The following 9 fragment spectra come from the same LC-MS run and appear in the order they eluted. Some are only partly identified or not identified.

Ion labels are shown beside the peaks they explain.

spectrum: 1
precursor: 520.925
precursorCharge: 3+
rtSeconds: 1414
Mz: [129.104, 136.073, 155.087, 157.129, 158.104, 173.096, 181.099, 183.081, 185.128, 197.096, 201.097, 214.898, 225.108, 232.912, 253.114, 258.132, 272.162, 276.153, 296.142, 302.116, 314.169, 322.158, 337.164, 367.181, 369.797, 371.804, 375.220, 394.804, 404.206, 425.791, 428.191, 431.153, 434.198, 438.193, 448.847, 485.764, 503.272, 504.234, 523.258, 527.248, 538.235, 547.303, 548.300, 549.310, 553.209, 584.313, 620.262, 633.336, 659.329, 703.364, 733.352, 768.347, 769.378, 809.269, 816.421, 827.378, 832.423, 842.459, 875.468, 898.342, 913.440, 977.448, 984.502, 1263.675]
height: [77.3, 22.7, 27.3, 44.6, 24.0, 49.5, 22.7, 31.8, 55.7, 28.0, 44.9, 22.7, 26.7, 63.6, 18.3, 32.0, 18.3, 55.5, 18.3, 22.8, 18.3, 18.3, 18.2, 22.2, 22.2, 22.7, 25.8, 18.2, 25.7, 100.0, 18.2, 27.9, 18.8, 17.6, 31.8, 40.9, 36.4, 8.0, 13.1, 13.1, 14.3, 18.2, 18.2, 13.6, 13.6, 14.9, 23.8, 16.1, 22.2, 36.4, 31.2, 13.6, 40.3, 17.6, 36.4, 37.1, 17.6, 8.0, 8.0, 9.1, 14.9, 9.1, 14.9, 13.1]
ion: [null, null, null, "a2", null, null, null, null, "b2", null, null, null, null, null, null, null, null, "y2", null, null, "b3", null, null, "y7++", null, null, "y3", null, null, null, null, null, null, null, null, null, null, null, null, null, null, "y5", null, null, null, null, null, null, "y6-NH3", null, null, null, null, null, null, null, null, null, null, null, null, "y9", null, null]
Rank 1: LAEAQAPM(ox)GEATVEK
Assignment confidence: good
Also possible: n/a

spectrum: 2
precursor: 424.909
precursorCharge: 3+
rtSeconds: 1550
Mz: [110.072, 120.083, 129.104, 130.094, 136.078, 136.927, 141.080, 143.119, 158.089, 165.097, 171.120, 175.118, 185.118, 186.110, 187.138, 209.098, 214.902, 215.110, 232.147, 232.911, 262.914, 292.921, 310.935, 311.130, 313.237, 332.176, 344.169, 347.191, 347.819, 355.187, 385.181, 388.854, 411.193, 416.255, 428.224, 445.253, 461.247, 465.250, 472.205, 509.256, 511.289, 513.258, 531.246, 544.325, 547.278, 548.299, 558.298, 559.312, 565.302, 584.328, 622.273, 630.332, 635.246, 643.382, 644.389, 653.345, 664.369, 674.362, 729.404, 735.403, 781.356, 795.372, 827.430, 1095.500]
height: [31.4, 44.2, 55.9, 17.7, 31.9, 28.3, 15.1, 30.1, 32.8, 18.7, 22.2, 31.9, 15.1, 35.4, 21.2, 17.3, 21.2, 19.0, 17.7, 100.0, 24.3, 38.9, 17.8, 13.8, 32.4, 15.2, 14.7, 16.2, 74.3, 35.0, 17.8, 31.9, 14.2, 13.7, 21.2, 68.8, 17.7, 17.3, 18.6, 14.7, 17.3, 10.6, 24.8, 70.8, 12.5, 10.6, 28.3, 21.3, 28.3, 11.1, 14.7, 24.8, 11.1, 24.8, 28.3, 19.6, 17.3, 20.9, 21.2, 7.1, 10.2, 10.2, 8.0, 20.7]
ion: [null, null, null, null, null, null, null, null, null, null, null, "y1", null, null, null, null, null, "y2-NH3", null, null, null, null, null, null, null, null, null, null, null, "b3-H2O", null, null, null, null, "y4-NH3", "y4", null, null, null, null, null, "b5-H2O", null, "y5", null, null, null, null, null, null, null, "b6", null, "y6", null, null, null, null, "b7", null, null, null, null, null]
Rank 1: M(ox)KPSAVVVNVGR
Assignment confidence: good
Also possible: n/a

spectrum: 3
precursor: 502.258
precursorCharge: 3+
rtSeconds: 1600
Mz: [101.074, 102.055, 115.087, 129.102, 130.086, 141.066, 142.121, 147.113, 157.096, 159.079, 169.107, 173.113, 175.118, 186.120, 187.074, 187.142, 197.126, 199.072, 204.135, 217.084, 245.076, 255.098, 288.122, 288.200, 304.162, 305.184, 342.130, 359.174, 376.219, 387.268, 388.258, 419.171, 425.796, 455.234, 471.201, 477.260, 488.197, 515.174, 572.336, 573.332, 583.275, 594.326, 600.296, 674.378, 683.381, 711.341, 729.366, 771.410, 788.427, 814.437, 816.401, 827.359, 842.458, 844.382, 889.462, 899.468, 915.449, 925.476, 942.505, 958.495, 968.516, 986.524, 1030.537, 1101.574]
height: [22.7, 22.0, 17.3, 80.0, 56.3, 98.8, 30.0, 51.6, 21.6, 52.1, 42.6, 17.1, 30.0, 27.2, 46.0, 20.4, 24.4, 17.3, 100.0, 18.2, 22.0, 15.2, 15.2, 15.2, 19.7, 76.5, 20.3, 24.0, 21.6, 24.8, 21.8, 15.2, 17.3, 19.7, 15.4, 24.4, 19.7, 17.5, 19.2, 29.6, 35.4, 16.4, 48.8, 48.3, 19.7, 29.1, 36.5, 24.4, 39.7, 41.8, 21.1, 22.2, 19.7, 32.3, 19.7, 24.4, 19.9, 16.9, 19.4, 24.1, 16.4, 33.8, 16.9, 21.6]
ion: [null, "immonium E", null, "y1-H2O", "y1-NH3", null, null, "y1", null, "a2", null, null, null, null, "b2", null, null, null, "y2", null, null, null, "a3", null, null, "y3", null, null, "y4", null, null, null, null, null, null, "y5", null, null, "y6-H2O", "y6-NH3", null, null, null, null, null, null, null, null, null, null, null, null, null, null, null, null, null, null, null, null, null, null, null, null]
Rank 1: ADESDRIQITATGK
Assignment confidence: good
Also possible: n/a

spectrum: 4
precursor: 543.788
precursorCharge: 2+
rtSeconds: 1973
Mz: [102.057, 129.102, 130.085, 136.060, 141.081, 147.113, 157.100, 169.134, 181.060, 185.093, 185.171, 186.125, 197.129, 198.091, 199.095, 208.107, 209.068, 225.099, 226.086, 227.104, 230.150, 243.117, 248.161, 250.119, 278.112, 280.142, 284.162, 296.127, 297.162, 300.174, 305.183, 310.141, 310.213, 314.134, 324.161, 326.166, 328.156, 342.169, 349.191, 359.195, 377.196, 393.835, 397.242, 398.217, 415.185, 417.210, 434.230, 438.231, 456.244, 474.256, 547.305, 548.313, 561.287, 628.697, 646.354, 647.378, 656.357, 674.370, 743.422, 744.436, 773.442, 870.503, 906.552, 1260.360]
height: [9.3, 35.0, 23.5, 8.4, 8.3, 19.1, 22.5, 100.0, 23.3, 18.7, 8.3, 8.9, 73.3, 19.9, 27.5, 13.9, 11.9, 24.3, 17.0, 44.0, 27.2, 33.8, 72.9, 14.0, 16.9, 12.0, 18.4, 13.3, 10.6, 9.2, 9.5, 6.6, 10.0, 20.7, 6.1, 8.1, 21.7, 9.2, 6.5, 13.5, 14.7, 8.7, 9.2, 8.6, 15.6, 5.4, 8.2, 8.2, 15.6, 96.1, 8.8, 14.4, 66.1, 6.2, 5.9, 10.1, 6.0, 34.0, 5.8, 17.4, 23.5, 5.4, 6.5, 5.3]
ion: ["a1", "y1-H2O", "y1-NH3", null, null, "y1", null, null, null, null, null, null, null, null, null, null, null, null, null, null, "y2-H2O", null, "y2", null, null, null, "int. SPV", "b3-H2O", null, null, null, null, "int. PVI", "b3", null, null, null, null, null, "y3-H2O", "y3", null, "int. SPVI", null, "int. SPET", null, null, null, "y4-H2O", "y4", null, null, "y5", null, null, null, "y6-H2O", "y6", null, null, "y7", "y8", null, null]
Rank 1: (ac)-SSPVISPETK
Assignment confidence: firm
Also possible: n/a

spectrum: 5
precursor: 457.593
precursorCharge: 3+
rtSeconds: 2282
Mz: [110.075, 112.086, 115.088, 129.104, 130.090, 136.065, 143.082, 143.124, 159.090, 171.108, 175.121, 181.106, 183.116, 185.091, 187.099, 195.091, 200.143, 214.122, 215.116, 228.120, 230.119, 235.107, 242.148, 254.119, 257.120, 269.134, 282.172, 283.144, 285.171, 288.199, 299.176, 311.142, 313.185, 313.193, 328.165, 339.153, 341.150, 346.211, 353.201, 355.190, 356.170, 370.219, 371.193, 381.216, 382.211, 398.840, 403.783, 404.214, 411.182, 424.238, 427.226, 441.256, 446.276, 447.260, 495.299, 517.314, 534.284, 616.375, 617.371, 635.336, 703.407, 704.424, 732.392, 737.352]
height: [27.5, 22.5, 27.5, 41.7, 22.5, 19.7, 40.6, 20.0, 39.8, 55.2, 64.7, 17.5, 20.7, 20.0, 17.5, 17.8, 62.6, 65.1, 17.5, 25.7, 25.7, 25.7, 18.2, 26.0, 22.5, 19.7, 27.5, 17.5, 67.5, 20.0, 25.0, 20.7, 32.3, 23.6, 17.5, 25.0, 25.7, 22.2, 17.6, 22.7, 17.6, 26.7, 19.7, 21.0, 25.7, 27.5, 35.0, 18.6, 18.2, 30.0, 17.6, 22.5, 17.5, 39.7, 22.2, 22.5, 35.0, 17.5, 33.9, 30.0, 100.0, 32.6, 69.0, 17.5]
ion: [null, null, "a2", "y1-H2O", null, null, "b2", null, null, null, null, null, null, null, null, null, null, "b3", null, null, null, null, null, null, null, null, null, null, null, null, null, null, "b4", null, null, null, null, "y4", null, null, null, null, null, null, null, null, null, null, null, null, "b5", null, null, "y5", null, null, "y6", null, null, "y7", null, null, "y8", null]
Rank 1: AAAVNIVPTSTGAAK
Assignment confidence: firm
Also possible: n/a

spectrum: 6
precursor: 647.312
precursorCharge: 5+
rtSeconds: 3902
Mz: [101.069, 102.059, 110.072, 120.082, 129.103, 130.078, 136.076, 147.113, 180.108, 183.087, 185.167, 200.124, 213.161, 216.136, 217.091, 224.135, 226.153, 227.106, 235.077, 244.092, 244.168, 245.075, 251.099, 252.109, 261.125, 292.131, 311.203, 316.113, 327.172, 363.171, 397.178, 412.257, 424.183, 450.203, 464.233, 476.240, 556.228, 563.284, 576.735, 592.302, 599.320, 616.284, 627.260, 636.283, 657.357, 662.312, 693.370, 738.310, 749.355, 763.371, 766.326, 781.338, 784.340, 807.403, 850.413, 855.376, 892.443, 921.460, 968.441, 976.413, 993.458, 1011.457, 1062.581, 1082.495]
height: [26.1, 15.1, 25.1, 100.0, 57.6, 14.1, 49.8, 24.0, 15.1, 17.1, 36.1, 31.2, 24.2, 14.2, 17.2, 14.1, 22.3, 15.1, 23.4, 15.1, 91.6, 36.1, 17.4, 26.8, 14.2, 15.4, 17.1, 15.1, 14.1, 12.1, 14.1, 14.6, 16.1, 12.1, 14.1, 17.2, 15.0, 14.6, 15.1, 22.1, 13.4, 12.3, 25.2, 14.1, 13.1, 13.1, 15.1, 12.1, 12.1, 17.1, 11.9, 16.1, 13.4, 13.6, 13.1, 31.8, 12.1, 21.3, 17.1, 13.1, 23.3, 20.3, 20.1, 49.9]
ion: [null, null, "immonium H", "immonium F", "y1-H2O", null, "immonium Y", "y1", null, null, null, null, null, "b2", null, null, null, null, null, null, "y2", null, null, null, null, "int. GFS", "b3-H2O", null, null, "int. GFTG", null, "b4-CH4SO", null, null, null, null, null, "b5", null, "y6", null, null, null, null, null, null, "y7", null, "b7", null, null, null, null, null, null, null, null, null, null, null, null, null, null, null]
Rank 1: SKLM(ox)SADEAAQFVNHGDKVGFSGFTGAGYPK
Assignment confidence: tentative
Also possible: n/a

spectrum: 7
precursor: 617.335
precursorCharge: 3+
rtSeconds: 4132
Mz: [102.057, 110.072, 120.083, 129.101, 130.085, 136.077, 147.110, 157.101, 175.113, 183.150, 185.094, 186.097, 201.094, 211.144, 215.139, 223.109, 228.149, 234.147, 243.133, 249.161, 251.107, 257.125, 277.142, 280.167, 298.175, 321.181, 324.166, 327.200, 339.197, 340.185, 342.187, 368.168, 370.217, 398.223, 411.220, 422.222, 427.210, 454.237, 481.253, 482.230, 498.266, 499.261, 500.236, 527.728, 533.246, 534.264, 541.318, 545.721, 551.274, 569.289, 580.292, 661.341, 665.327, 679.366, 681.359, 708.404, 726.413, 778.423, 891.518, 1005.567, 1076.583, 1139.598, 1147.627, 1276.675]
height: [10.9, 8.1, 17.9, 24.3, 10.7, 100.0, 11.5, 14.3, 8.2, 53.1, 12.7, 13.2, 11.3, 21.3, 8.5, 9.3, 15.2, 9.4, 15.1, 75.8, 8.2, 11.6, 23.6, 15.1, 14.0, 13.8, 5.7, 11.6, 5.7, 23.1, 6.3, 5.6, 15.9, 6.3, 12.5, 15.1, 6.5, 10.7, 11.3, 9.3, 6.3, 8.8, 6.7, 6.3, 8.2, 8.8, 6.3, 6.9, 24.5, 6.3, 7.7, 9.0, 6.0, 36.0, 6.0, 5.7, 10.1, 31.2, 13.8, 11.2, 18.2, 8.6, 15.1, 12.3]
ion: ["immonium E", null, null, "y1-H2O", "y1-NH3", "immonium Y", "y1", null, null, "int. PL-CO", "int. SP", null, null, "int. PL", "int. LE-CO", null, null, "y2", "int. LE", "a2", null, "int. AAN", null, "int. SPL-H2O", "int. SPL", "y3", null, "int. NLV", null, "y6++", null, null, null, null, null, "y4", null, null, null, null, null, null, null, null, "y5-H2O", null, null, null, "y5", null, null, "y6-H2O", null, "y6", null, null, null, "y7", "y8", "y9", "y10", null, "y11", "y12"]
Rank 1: IYSPLEAANLVKETSSK
Assignment confidence: firm
Also possible: n/a

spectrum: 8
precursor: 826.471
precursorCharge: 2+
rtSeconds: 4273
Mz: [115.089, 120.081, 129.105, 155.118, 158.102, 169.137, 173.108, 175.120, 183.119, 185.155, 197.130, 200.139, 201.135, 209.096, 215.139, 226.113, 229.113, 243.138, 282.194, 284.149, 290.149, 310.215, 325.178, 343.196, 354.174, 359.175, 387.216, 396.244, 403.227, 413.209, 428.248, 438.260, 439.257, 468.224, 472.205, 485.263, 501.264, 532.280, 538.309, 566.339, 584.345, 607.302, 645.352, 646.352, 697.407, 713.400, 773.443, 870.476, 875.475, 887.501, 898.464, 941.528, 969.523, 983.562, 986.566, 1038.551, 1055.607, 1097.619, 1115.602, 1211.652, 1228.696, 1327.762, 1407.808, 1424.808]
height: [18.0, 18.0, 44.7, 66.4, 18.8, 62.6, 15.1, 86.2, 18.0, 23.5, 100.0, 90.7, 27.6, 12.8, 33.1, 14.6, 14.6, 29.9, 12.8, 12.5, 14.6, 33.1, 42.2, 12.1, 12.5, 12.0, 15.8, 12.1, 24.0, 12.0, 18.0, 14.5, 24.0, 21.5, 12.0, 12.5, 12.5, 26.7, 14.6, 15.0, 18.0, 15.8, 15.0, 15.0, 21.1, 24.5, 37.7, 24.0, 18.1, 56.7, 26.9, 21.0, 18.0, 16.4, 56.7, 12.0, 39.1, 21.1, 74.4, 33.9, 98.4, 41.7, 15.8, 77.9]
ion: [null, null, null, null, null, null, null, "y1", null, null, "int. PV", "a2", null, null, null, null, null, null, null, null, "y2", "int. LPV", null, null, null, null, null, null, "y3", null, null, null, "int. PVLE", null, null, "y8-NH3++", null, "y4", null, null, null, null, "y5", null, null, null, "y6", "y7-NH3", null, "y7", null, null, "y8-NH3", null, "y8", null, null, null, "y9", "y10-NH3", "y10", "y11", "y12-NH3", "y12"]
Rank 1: NLPVLEVNKLELDR
Assignment confidence: tentative
Also possible: NIPVLEVNKLELDR (tentative)
The I/L forms fit the peaks equally well.

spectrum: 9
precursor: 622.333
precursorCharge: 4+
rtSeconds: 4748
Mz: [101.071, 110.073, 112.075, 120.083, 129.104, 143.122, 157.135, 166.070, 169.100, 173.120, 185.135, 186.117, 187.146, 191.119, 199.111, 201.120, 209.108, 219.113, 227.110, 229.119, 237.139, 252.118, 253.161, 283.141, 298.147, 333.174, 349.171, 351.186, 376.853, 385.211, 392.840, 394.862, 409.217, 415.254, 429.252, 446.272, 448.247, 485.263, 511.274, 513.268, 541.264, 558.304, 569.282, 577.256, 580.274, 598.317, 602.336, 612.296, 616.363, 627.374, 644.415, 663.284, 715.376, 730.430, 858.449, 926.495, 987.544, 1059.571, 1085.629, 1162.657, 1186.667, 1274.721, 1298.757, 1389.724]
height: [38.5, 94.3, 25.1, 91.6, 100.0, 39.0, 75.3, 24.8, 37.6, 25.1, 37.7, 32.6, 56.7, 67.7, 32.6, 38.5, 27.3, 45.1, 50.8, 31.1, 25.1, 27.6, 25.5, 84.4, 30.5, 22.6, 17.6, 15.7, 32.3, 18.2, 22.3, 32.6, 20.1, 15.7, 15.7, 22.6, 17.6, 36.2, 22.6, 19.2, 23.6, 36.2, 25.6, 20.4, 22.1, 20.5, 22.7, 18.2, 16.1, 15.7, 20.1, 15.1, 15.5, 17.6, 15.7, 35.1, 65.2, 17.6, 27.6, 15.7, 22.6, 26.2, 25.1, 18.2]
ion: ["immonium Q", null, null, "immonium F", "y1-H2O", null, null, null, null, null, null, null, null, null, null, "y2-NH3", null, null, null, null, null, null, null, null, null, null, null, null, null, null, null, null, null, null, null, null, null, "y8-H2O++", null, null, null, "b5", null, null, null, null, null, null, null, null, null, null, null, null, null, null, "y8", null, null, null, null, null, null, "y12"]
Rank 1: KFPGQPEVTIDSTVEELREIAK
Assignment confidence: tentative
Also possible: n/a

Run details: The origin of the sample is Corynebacterium glutamicum ATCC 13032. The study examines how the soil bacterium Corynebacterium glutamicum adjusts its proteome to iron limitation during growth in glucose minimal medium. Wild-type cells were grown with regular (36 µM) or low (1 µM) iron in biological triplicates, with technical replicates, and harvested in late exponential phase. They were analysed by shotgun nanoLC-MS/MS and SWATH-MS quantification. The sample: strain: ATCC 13032; genotype: wild type; material: cells; medium: glucose minimal medium; time: late exponential phase; treatment: regular iron; dose: 36 µM iron. The peptides result from digestion with trypsin. The mass spectrometer was TripleTOF 6600.